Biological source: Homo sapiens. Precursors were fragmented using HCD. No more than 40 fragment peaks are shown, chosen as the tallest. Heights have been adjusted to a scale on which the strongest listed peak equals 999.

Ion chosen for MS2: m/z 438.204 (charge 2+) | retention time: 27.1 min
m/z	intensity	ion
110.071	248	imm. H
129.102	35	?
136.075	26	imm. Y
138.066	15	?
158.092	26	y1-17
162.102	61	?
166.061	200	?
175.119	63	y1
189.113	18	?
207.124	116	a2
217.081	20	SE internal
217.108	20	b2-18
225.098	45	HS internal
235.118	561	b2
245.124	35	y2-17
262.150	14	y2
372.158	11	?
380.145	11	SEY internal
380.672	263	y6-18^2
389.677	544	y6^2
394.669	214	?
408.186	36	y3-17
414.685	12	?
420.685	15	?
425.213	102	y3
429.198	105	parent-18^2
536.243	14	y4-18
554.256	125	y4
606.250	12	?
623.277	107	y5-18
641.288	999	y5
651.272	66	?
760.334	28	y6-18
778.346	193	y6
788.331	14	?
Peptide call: PHSEYSR
Confidence in the match: 99%
Also possible: none
Mods: none
Elemental formula: C37H54N12O13
Matched intensity: 85%
Protein: WD repeat-containing protein 20 (WDR20, Q8TBZ3)
Location: 28-34
Taxon: Homo sapiens
Neutral mass: 874.393 Da
Stretches of unproven order: none